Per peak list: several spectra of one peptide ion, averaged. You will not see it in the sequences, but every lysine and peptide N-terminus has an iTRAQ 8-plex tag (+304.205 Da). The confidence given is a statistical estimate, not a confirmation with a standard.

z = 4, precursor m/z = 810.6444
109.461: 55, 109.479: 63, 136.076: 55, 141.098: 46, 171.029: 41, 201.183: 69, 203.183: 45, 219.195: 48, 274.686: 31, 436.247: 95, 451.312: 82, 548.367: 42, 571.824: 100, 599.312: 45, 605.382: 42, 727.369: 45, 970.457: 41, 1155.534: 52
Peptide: MYQGGEAGGPAAGGMDEDVPPSAGGAGPK
Assignment confidence: 90%
Could also be: none
PTMs: only the fixed ones
Formula: C123[13C]14H215N37[15N]2O47S2
Theoretical neutral mass: 3238.5484 Da
Protein: Heat shock 70 kDa protein 3 (HSP70-3, O65719)
Residues the ladder does not order: G4-E6, A7-G9, P10-V19, P20-A26
Peak identities: y10²⁺ = 571.824; b1 = 436.247; y1 = 451.312; immonium Y = 136.076; b9 = 1155.534; b3 = 727.369; b2 = 599.312; y2 = 548.367; y3 = 605.382; b6 = 970.457; y2²⁺ = 274.686

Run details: The material is from Arabidopsis thaliana. Fragmentation = HCD.